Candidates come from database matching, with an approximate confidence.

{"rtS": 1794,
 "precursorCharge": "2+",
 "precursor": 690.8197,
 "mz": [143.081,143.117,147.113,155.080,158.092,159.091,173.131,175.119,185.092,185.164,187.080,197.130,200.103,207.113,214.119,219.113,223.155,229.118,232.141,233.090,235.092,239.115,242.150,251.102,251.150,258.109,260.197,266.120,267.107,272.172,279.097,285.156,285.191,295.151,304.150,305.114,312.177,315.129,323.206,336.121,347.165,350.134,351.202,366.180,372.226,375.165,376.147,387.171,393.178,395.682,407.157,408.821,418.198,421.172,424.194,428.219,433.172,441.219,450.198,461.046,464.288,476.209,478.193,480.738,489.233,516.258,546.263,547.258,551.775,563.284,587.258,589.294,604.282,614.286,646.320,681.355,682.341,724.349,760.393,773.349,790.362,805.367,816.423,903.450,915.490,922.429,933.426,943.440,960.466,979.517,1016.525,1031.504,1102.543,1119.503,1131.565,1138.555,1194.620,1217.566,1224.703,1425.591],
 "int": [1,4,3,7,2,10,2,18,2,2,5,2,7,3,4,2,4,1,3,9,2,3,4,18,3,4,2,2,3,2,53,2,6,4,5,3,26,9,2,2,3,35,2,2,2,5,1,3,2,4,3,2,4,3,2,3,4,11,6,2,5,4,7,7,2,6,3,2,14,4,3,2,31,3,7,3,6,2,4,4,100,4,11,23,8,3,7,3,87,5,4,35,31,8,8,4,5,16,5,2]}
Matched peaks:
143.081 → int(AA)
158.092 → y1-NH3
159.091 → Imm-W
175.119 → y1
200.103 → int(AAG)
239.115 → int(EH-CO)
242.150 → int(AGI)
251.102 → a2
258.109 → int(DAA)
267.107 → int(EH)
279.097 → b2
295.151 → y2-NH3
312.177 → y2
315.129 → int(DAAG)
350.134 → b3
387.171 → y5-NH3²⁺
393.178 → a4
395.682 → y5²⁺
421.172 → b4
424.194 → y3-NH3
441.219 → y3
450.198 → a5
478.193 → b5
480.738 → y7²⁺
516.258 → y8²⁺
551.775 → y9²⁺
587.258 → y4-NH3
604.282 → y4
790.362 → y5
903.450 → y6
943.440 → y7-NH3
960.466 → y7
1031.504 → y8
1102.543 → y9
1217.566 → y10
Best hit: YDAAGIWYEHR
Confidence: firm, 99%
PTMs: none; Intensity explained: 71%; Bond coverage: 10 of 10; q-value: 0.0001; Taxon: Arabidopsis thaliana; Order taken from the database: none

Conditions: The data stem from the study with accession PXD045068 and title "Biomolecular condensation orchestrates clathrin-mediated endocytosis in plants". Organism: Arabidopsis thaliana. Recorded for this sample: strain: PSB-D; material: cell suspension culture. The enzyme used for digestion was trypsin. Run on Q Exactive.